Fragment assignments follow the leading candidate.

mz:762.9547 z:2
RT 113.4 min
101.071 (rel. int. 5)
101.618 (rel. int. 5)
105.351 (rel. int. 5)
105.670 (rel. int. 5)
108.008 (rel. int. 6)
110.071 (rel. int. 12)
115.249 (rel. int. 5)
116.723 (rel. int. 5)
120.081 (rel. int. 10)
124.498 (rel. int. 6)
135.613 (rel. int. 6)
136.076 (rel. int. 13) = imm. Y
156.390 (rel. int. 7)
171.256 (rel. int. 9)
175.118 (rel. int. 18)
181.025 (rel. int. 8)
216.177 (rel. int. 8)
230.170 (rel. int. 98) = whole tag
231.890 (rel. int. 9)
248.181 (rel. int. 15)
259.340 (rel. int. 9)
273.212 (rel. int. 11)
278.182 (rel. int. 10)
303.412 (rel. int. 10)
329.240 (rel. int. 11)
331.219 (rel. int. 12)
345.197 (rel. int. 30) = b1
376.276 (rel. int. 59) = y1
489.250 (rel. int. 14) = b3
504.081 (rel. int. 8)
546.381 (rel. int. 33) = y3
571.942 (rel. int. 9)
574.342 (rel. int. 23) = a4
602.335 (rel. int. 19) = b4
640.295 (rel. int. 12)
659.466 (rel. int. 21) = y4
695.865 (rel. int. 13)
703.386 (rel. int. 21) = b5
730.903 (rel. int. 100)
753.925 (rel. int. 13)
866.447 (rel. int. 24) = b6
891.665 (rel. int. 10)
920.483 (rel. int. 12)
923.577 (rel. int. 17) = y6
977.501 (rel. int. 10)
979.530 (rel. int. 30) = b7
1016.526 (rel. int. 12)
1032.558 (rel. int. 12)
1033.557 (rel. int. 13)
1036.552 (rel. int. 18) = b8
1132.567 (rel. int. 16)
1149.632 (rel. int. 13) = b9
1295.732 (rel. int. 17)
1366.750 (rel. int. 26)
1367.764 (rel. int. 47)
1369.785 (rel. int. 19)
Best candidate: (tmt)-DSGITYLGIK(tmt)
How sure: 99%
Modified residues: a TMT 6/10/11-plex tag on the N-terminus and a TMT 6/10/11-plex tag on K10 | Monoisotopic mass: 1523.8965 Da | Bond coverage: 8 of 9 | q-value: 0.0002 | Protein's organism: Felis catus | Precursor neutral mass: 1523.895 Da | Order not shown by the fragments: S2-G3

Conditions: Sample origin: Felis catus. The study profiles metabolic reprogramming in the kidneys of domestic cats with spontaneous chronic kidney disease, comparing healthy controls, early-stage (IRIS 1/2) and late-stage (IRIS 3/4) CKD. Renal cortex and medulla proteomes were measured with TMT 6-plex multiplexing, with pooled reference channels in every set, alongside serum metabolomics and tissue RNA-seq. Sample details: material: kidney cortex. The peptides come from proteins digested with trypsin. Instrument | Orbitrap Fusion Lumos.